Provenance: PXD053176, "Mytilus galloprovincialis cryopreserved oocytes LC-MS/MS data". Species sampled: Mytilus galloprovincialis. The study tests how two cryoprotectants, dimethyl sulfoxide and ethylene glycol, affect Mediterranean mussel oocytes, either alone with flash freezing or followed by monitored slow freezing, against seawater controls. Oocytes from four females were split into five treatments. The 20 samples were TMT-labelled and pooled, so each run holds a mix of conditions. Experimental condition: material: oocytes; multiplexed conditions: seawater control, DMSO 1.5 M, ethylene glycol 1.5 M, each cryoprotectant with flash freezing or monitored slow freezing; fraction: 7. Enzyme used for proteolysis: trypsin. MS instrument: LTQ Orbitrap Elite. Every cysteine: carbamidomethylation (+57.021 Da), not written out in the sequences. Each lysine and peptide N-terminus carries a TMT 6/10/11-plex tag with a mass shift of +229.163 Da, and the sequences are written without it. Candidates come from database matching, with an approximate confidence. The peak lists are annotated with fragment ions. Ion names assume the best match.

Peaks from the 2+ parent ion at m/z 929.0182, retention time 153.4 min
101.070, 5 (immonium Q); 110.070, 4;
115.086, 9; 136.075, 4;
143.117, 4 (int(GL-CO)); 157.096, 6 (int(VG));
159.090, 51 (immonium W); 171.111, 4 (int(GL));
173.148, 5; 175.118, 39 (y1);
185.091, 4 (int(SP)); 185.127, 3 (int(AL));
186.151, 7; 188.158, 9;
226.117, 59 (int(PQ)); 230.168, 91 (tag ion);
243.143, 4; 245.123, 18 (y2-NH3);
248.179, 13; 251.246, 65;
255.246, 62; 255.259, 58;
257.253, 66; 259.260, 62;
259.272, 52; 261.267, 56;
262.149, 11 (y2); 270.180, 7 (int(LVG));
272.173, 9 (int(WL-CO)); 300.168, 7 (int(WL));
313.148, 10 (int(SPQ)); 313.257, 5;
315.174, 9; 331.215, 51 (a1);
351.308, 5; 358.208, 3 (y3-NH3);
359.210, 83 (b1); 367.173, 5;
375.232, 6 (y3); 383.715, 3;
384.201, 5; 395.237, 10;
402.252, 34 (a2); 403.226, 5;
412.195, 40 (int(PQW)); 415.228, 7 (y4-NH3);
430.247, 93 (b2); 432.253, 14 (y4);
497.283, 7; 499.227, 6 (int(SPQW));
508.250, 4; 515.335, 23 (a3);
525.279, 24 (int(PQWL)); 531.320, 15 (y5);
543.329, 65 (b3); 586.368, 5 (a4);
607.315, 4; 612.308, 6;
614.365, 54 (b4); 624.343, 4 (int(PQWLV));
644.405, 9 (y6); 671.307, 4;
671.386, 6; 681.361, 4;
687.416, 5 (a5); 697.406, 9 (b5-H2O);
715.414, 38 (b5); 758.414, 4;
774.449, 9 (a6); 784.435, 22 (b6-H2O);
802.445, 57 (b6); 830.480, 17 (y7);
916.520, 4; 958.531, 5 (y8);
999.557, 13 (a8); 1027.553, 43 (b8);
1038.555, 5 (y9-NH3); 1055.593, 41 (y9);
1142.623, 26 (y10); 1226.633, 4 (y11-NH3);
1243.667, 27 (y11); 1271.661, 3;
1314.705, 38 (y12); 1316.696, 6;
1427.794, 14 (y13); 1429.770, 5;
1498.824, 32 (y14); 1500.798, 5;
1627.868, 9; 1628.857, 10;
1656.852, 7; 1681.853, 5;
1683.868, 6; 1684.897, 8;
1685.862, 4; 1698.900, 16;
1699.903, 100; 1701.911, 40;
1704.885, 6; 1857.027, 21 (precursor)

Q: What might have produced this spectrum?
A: EALATSPQWLVGLSR - 0.99

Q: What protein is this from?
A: Cytochrome b-c1 complex subunit 7 (MGAL_10B088253, A0A8B6FTK6), residues 51 to 65.

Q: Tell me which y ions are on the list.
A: y1, y2, y3, y4, y5, y6, y7, y8, y9, y10, y11, y12, y13 and y14.